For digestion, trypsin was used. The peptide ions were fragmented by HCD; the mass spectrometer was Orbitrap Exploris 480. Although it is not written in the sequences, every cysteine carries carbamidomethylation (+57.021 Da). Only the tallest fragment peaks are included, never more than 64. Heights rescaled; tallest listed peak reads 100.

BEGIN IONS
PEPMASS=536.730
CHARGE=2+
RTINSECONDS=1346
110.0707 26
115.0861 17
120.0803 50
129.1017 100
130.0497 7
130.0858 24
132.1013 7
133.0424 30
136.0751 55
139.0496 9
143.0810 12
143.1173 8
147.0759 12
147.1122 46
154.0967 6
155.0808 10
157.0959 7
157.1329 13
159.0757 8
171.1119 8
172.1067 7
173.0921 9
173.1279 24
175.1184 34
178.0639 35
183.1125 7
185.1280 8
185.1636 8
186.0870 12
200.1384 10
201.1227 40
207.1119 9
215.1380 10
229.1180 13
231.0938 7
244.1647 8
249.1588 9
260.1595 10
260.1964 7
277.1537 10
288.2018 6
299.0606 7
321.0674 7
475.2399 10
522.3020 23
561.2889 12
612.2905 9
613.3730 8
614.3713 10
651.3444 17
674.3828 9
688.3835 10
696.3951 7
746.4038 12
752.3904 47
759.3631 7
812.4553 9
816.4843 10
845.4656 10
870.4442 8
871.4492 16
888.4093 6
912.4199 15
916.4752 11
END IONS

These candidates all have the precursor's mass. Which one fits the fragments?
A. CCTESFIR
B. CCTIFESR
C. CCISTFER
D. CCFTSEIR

A = CCTESFIR.

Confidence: firm, 99%
Ions assigned:
120.0803 → imm. F
752.3904 → y6
175.1184 → y1
133.0424 → a1
522.3020 → y4
651.3444 → y5
912.4199 → y7
321.0674 → b2
288.2018 → y2